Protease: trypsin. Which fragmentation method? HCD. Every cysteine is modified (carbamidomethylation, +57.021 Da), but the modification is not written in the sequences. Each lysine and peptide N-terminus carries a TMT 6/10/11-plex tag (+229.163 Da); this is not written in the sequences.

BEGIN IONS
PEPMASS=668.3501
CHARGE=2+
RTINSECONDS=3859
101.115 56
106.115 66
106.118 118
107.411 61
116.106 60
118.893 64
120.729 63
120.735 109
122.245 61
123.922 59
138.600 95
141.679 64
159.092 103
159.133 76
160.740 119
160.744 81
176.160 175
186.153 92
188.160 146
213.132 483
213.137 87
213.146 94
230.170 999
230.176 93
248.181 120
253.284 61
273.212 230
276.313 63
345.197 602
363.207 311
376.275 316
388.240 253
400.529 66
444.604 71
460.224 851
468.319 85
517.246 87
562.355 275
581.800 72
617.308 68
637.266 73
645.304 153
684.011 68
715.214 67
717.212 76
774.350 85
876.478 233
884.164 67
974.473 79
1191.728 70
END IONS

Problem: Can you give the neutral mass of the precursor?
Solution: It is 1334.686 Da, since (m/z − 1.00728) × 2 gives that value.

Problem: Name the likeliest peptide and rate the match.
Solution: DN[Deamidated]GQEWK
Confidence: 99%

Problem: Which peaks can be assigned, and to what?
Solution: 159.092 -> imm(W), 230.170 -> cleaved tag, 345.197 -> b1+, 376.275 -> y1+, 460.224 -> b2+, 517.246 -> b3+, 562.355 -> y2+, 617.308 -> a4+, 645.304 -> b4+, 774.350 -> b5+, 876.478 -> y5+, 974.473 -> y6-NH3+

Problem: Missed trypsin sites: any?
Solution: Missed cleavages: none.

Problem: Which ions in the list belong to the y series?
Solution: y1, y2 and y5.

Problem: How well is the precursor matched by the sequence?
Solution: The expected m/z is 668.3509, making the error -1.2 ppm.

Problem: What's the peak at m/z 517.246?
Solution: m/z 517.246 represents b3+, namely the first 3 residues (DNG), charge 1+.